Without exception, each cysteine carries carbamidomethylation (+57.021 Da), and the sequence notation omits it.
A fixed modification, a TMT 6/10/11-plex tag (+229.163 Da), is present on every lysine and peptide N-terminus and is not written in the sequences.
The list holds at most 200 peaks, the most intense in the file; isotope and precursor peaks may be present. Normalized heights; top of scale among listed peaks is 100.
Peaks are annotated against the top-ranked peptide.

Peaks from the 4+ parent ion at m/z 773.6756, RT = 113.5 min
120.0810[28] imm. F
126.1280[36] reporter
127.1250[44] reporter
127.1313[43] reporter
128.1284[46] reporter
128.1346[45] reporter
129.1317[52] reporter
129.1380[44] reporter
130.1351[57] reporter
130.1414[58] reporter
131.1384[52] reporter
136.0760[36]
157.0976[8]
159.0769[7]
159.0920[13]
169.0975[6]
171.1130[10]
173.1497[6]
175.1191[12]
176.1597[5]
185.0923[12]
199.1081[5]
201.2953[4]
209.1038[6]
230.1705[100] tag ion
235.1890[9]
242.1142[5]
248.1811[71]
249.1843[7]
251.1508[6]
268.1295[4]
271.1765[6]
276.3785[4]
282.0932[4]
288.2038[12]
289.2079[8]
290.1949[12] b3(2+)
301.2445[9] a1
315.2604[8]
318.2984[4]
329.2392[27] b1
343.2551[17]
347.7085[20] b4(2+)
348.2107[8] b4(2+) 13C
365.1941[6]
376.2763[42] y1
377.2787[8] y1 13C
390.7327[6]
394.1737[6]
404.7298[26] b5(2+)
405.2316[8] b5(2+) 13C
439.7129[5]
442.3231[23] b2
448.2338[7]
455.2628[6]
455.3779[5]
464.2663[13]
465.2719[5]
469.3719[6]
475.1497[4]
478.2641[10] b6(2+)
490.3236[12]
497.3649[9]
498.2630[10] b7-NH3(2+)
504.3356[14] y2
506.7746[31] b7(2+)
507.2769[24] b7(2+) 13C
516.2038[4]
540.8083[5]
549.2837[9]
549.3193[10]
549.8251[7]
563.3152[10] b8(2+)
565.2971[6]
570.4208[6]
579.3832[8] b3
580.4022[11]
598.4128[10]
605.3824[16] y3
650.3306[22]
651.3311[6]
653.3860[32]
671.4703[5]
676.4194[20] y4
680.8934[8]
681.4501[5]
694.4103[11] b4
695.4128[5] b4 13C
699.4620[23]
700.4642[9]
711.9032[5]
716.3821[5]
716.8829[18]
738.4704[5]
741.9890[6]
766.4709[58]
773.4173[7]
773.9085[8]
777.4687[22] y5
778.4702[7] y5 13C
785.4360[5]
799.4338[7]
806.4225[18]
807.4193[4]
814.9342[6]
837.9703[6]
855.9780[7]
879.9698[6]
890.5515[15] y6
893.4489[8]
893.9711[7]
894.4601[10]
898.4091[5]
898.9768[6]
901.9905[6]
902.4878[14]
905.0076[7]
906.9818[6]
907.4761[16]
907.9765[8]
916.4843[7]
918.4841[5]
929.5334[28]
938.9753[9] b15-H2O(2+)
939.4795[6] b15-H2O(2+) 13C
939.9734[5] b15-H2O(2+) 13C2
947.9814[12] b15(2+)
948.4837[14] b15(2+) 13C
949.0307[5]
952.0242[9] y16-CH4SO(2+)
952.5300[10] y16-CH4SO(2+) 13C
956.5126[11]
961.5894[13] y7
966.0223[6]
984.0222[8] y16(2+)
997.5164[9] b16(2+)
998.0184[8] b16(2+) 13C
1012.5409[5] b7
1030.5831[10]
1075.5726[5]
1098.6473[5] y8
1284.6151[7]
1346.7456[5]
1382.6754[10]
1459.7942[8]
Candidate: VIHDNFGIVEGLM[Oxidation]TTVHAITATQK + a sodium ion in place of a proton (+21.982 Da) (site open) (probable)
Observed mass: 3090.673 Da

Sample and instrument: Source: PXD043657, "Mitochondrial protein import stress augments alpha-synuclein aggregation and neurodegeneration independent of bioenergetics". Species sampled: Mus musculus. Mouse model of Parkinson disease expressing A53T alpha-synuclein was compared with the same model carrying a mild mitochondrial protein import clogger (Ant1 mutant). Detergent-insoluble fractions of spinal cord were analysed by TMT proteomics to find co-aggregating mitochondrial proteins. Sample details: material: spinal cord, Triton X-100 insoluble fraction; extract: 0.5% Triton X-100 insoluble fraction. The protease here was trypsin. The mass spectrometer was Orbitrap Fusion Lumos.